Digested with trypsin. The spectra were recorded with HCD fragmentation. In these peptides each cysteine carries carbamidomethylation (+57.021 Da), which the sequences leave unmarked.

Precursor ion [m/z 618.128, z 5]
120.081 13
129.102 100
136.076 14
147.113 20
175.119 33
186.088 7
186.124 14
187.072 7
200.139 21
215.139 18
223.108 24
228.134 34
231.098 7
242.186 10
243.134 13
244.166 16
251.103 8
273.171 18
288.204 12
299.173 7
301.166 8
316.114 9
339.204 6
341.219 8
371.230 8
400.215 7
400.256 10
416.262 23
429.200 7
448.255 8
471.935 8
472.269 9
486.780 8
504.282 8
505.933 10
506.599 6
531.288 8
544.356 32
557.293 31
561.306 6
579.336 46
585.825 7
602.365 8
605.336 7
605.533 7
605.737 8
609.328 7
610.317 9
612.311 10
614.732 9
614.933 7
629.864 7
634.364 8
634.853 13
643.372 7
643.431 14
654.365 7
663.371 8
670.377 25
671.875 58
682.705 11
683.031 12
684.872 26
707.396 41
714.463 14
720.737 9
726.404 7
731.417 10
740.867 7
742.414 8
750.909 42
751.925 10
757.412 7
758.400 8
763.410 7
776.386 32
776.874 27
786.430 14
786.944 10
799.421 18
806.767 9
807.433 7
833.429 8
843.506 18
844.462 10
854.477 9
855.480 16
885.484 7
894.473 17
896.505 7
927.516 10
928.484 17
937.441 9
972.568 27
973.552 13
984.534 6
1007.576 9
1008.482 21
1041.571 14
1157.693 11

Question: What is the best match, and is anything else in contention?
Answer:
  KLEGELEELKAQM[Oxidation]ASAGQGKEEAVKQLR (0.99)

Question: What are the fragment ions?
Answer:
y1: 175.119
b2: 242.186
y2: 288.204
int(EGE): 316.114
b3: 371.230
b7^2: 400.215
y3: 416.262
int(LEGE): 429.200
y12^3: 448.255
y13^3: 471.935
y13^3 13C: 472.269
y8^2: 486.780
b13^3: 505.933
y4: 544.356
b5: 557.293
y10^2: 579.336
prec-NH3^5: 614.732
prec-NH3^5 13C: 614.933
y11-H2O^2: 634.364
y11-NH3^2: 634.853
y11^2: 643.372
y5: 643.431
y12-NH3^2: 663.371
b6: 670.377
y12^2: 671.875
y19^3: 682.705
b12^2: 684.872
y13^2: 707.396
y6: 714.463
y14^2: 750.909
b13^2: 758.400
y21^3: 763.410
y15^2: 786.430
b7: 799.421
y7: 843.506